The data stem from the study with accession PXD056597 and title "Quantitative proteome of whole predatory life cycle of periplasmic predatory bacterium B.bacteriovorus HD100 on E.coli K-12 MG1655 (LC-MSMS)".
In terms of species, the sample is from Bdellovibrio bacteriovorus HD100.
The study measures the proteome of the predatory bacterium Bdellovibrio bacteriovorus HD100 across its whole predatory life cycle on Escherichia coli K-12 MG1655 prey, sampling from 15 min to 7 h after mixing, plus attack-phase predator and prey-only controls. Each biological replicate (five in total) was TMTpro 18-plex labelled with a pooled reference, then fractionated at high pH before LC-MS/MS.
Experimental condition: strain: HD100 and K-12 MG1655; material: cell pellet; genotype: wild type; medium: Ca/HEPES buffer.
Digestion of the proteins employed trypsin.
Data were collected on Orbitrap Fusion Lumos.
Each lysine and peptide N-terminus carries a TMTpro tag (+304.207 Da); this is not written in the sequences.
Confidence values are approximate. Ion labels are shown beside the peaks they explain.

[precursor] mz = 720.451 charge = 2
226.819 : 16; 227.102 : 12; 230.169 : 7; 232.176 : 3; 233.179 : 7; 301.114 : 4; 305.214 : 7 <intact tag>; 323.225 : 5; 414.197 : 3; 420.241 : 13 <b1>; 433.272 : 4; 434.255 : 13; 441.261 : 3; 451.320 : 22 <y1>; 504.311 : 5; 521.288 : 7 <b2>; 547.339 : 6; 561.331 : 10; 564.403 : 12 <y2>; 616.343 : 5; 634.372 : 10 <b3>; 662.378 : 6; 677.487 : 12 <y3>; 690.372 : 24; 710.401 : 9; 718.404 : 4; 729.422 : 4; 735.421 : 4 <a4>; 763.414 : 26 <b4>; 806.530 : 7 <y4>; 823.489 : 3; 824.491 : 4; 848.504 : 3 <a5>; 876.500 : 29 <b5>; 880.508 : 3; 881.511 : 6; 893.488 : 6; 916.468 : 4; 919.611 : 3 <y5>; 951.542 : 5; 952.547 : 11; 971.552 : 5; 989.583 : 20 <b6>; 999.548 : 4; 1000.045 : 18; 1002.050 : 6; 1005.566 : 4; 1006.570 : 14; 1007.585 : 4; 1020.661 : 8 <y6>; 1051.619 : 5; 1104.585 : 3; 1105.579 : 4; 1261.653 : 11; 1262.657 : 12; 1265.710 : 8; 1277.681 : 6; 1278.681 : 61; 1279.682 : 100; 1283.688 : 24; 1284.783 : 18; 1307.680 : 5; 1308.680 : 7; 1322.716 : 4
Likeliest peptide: DTLELIK
Confidence in the match: tentative
Close rivals: DTIEILK (tentative)
I/L variants: identical fragment masses.
Further peaks fit a co-eluting peptide: ELYLGAVVDR (2+), giving b2 (547.339), y6 (616.343), b3 (710.401), y7 (729.422), b4 (823.489), b5 (880.508), b6 (951.542), y9 (1005.566)